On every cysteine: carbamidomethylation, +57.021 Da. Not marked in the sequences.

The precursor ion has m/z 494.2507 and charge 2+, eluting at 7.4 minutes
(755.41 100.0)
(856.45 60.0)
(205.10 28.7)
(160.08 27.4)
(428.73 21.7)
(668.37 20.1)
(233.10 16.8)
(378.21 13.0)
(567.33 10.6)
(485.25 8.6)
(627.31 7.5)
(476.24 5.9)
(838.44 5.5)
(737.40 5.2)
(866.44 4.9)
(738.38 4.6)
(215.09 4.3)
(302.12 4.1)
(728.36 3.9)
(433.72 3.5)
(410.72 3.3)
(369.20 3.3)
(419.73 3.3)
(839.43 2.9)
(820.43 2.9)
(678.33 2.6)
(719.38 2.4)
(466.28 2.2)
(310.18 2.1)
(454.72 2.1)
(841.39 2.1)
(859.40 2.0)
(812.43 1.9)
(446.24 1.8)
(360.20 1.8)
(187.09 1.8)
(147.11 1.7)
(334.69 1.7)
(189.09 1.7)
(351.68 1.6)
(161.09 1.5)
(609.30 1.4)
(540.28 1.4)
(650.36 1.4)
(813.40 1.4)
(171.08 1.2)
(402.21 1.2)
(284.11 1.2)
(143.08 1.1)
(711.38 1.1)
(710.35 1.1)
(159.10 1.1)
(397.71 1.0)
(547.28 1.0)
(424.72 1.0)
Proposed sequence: MTSTTRYK
Confidence: near certain
PTMs: none
Monoisotopic mass: 986.4855 Da
Error: +1.3 ppm
Intensity explained: 80%
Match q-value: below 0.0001
Observed mass: 986.487 Da
Order taken from the database: none
Fragment annotation: y1 at 147.11, int TS-CO at 161.09, int TS-H2O at 171.08, int TS at 189.09, a2 at 205.10, b2-H2O at 215.09, b2 at 233.10, b3-H2O at 302.12, y2 at 310.18, y5 2+ at 334.69, y6-H2O 2+ at 369.20, y6 2+ at 378.21, y7-H2O 2+ at 419.73, y7 2+ at 428.73, int STTR at 446.24, y3 at 466.28, prec-H2O 2+ at 485.25, y4 at 567.33, y5-H2O at 650.36, y5 at 668.37, b6 at 678.33, y6-H2O at 737.40, y6-NH3 at 738.38, y6 at 755.41, a7 at 813.40, y7-H2O at 838.44, y7-NH3 at 839.43, b7 at 841.39, y7 at 856.45

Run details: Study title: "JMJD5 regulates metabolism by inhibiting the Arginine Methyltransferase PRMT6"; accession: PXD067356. The study's record names Homo sapiens and Mus musculus. Experimental condition: genotype: JMJD5 wild type. The digesting enzyme was trypsin. The instrument in this experiment was Orbitrap Fusion Lumos; ions were fragmented by HCD.